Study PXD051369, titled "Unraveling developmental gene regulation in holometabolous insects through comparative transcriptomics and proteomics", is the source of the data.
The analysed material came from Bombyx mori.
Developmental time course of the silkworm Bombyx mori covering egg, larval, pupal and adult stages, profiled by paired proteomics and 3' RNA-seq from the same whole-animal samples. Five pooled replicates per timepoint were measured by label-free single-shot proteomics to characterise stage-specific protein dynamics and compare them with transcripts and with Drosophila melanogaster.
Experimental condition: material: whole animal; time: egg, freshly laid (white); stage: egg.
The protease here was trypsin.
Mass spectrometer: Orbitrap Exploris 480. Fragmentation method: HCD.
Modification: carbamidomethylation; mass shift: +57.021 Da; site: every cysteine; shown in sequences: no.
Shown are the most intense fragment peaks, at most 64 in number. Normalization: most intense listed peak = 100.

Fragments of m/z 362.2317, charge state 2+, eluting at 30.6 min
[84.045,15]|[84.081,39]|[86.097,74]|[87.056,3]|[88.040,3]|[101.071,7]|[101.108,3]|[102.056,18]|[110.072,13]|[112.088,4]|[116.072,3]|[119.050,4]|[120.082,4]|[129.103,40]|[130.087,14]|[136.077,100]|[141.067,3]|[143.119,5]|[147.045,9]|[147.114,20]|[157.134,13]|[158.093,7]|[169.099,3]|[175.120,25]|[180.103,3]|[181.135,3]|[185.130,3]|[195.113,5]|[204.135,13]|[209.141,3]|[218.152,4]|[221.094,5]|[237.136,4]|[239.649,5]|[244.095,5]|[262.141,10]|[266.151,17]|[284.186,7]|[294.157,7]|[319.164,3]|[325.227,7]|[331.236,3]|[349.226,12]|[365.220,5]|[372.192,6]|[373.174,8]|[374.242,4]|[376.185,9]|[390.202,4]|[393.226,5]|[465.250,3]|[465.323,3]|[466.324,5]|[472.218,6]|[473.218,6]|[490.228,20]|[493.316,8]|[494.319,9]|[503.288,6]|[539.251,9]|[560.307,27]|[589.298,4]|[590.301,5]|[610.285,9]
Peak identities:
m/z 147.11: y1
m/z 218.15: y2
m/z 331.24: y3
m/z 284.19: y5(2+)
m/z 294.16: b3
m/z 393.23: b4
m/z 130.09: y1-NH3
m/z 129.10: a2
m/z 84.08: imm(K-NH3)
m/z 86.10: imm(L/I)
m/z 101.11: imm(K)
m/z 110.07: imm(H)
Call: GVHVIAK (60%)
Neutral mass: 722.449 Da